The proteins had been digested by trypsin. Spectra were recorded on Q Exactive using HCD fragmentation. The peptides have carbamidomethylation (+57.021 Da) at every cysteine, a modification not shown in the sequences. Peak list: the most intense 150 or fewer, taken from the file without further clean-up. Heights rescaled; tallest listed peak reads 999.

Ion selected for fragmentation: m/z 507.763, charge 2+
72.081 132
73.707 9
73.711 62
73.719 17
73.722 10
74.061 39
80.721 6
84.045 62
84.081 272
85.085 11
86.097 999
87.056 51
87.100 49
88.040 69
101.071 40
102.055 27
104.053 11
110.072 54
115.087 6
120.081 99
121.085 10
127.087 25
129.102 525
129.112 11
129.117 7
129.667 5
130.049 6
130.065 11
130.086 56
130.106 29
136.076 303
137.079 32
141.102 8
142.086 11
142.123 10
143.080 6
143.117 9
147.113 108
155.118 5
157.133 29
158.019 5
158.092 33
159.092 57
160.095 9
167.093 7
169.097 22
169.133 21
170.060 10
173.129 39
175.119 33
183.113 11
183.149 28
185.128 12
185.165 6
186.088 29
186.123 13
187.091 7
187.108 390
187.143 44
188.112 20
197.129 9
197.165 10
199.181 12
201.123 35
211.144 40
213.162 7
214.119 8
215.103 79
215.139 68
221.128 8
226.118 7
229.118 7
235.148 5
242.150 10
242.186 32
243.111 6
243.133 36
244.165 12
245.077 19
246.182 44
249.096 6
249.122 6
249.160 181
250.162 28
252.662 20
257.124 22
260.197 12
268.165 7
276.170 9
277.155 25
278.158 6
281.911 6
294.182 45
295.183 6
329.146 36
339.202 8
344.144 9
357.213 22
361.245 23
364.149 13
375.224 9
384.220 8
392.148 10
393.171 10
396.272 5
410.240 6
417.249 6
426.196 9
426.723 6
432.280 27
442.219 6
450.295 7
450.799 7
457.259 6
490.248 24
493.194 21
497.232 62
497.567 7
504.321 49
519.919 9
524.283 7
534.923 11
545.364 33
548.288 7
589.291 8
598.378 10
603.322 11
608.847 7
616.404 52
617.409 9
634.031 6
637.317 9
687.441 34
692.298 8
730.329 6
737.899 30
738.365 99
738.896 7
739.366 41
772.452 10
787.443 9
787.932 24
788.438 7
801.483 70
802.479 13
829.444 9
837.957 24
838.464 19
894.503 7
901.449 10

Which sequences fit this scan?
LYTFDEVK [0.90]

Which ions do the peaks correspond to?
[(86.097, "L/I immonium"), (129.102, "y1-H2O"), (136.076, "Y immonium"), (84.081, "K-NH3 immonium"), (249.160, "a2"), (72.081, "V immonium"), (147.113, "y1"), (738.365, "y6"), (120.081, "F immonium"), (88.040, "D immonium"), (84.045, "E-H2O immonium"), (130.086, "y1-NH3"), (87.100, "L/I immonium isotope"), (246.182, "y2"), (739.366, "y6 isotope"), (74.061, "T immonium"), (201.123, "internal EV-CO"), (137.079, "Y immonium isotope"), (250.162, "a2 isotope"), (102.055, "E immonium"), (277.155, "b2"), (490.248, "y4"), (357.213, "y3-H2O"), (493.194, "internal TFDE"), (245.077, "internal DE"), (364.149, "internal TFD"), (85.085, "K-NH3 immonium isotope"), (392.148, "internal FDE"), (121.085, "F immonium isotope"), (375.224, "y3"), (344.144, "internal DEV"), (637.317, "y5"), (221.128, "internal TF-CO"), (229.118, "internal EV"), (442.219, "y7-H2O²⁺"), (278.158, "b2 isotope"), (249.122, "internal TF")]